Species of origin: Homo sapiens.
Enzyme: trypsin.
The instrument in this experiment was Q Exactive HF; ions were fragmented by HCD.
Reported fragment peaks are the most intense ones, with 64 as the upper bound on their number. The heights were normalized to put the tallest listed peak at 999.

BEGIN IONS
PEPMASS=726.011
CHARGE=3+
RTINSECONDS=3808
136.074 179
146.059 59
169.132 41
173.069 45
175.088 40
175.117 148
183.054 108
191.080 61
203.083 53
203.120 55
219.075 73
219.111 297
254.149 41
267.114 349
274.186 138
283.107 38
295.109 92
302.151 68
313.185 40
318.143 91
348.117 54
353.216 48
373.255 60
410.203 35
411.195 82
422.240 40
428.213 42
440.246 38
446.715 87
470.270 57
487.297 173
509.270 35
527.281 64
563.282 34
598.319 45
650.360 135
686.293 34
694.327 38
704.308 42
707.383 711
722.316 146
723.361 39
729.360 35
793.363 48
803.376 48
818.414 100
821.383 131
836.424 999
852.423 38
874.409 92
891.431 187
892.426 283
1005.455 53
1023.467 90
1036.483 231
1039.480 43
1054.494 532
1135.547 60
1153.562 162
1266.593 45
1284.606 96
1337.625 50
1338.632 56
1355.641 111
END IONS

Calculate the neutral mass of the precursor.
Applying (m/z − 1.00728) × 3 yields 2175.011 Da.

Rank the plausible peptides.
YMSSGPVVAMVW(+31.99)EGYNVVR (confidence 0.90)

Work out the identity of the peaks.
- y7, 836.424
- y6, 707.383
- y8, 1054.494
- a2, 267.114
- b9, 892.426
- y8-H2O, 1036.483
- imm Y, 136.074
- y4, 487.297
- y9, 1153.562
- y1, 175.117
- b7, 722.316
- y2, 274.186
- y5, 650.360
- b8, 821.383
- y11, 1355.641
- y7-H2O, 818.414
- y10, 1284.606
- b9-H2O, 874.409
- b2, 295.109
- internal-VW(+31.99), 318.143
- b10, 1023.467
- internal-VAM, 302.151
- y3, 373.255
- y9-H2O, 1135.547
- y4-NH3, 470.270
- y11-H2O 13C, 1338.632
- internal-W(+31.99)E, 348.117
- b10-H2O, 1005.455
- internal-AM, 203.083
- y11-H2O, 1337.625
- b8-H2O, 803.376
- internal-GPVV, 353.216
- y10-H2O, 1266.593
- b7-H2O, 704.308
- internal-GPV, 254.149
- internal-AM-CO, 175.088
- internal-NVV, 313.185
- y7-NH3(2+), 410.203

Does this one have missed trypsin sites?
Zero.

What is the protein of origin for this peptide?
Nucleoside diphosphate kinase, mitochondrial (NME4, O00746), residues 100 to 118.

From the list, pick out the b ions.
b2, b7, b8, b9 and b10.

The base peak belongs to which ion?
Identity of m/z 836.424: y7 - the last 7 residues (EGYNVVR), charge 1+.